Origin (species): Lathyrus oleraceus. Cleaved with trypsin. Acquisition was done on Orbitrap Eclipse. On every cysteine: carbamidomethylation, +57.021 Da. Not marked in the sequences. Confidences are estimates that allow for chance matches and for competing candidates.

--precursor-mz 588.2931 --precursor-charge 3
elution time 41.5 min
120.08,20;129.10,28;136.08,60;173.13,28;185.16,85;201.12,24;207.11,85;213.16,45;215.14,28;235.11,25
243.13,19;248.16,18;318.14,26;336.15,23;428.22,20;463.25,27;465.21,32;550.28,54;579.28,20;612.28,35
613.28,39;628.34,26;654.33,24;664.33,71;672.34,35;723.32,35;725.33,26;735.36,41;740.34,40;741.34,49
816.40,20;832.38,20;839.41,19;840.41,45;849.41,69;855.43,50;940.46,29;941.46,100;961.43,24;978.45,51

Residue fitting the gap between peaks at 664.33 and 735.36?
The observed gap, 71.03, agrees with the residue mass of alanine (A), 71.04.

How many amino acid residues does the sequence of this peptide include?
It contains 16 residues.

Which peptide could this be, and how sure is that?
IVTPTCIENANSSQTK
Confidence: 99%

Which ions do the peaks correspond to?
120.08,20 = unknown;129.10,28 = y1-H2O;136.08,60 = unknown;173.13,28 = int VT-CO;185.16,85 = a2;201.12,24 = int VT;207.11,85 = unknown;213.16,45 = b2;215.14,28 = int IE-CO;235.11,25 = unknown
243.13,19 = int IE;248.16,18 = y2;318.14,26 = unknown;336.15,23 = unknown;428.22,20 = unknown;463.25,27 = y4;465.21,32 = unknown;550.28,54 = y5;579.28,20 = unknown;612.28,35 = unknown
613.28,39 = unknown;628.34,26 = unknown;654.33,24 = b6-H2O;664.33,71 = y6;672.34,35 = b6;723.32,35 = unknown;725.33,26 = y13²⁺;735.36,41 = y7;740.34,40 = unknown;741.34,49 = unknown
816.40,20 = unknown;832.38,20 = y8-NH3;839.41,19 = unknown;840.41,45 = unknown;849.41,69 = y8;855.43,50 = unknown;940.46,29 = unknown;941.46,100 = unknown;961.43,24 = y9-NH3;978.45,51 = y9
Looks chimeric with: AYTVQFGTCK (2+), giving b2 235.11, b3 336.15, y4 465.21, y5 612.28, y6 740.34, y7 839.41, y8 940.46